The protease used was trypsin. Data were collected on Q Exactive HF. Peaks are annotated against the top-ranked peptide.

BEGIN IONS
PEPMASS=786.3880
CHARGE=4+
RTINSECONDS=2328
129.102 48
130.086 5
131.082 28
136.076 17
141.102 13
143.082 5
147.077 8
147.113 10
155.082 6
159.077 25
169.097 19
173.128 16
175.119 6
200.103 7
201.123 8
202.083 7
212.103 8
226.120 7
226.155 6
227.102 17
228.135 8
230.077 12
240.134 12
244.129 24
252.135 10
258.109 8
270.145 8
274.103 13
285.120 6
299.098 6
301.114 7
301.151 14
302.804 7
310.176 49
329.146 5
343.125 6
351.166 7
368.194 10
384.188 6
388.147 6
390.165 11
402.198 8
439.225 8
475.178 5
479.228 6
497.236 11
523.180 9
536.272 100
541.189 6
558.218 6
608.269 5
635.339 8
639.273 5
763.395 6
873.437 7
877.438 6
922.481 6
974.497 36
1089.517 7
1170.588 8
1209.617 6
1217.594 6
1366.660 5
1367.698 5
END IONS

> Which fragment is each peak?
147.113 → y1 +K
310.176 → y2 +Y
439.225 → y3 +E
536.272 → y4 +P
635.339 → y5 +V
763.395 → y7 +GA
877.438 → y8 +N
974.497 → y9 +P
1089.517 → y10 +D
922.481 → y17++
1170.588 → y22++
159.077 → b2 +SA
274.103 → b3 +D
388.147 → b4 +N
475.178 → b5 +S
129.102 → y1-H2O
130.086 → y1-NH3
147.077 → y2-NH3++
558.218 → b6-H2O
131.082 → a2
141.102 → int. PA-CO
143.082 → int. AA
169.097 → int. PA
173.128 → int. TV-CO
200.103 → int. AQ
201.123 → int. TV
202.083 → int. NS
212.103 → int. PN
226.120 → int. QP
227.102 → int. PE
228.135 → int. VQ
230.077 → int. DN
240.134 → int. PAA
244.129 → int. KD
258.109 → int. QE
301.114 → int. ADN
329.146 → int. AQE
368.194 → int. QPAA
390.165 → int. PEY
402.198 → int. NSTV
497.236 → int. PAAQE
136.076 → imm(Y)

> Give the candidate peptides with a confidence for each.
1. SADNSTVQPAAQEVNGEVKKDPNGAVPEYK, probability 99%

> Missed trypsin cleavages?
Yes, 2: after K19 and K20.

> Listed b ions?
b2, b3, b4 and b5.

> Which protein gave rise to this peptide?
Thioredoxin reductase (CNMCM8927_006467, A0AAN6BPT9, Aspergillus lentulus), residues 339 to 368.

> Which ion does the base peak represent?
m/z 536.272 represents y4, namely the last 4 residues (PEYK), charge 1+.